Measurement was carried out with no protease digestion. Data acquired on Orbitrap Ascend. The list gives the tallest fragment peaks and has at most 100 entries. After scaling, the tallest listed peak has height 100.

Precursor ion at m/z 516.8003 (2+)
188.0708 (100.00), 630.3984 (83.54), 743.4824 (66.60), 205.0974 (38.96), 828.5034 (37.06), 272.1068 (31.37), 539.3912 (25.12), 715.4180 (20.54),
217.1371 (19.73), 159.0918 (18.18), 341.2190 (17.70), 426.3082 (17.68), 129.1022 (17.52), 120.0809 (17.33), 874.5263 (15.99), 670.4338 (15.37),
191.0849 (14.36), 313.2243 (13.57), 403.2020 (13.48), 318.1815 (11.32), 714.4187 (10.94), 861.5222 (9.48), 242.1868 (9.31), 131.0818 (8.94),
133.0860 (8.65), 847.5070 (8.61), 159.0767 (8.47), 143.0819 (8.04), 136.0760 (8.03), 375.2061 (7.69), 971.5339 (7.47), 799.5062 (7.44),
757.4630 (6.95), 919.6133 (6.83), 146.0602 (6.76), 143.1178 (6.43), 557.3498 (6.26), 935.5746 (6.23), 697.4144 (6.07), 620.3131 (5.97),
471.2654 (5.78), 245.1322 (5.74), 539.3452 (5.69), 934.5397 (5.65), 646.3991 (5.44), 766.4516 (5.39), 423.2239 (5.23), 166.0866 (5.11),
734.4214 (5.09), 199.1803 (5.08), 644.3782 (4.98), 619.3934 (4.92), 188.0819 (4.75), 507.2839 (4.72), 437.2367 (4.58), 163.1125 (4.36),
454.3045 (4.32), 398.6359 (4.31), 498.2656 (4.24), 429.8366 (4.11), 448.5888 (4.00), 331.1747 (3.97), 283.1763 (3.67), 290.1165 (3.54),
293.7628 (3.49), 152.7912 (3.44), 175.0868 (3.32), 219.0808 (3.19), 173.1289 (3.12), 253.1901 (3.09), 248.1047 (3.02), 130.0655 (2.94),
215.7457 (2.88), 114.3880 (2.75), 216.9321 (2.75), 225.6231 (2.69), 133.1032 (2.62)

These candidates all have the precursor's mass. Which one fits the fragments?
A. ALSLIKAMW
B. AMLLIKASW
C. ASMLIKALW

It's C: ASMLIKALW. Matched b and y ions stand at 2 for A, 3 for B and 11 for C.

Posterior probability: 99%
Assigned peaks: y5 = 630.40, y6 = 743.48, y1 = 205.10, b8 = 828.50, b3-18 = 272.11, b7 = 715.42, int. ML-28 = 217.14, imm(W) = 159.09, int. LIKA = 426.31, y7 = 874.53, int. SM-28 = 191.08, int. IKA = 313.22, b4 = 403.20, y2 = 318.18, int. IK = 242.19, a2 = 131.08, b2 = 159.08, a4 = 375.21, b7-18 = 697.41, int. ML = 245.13, b6 = 644.38, b3 = 290.12, int. SM = 219.08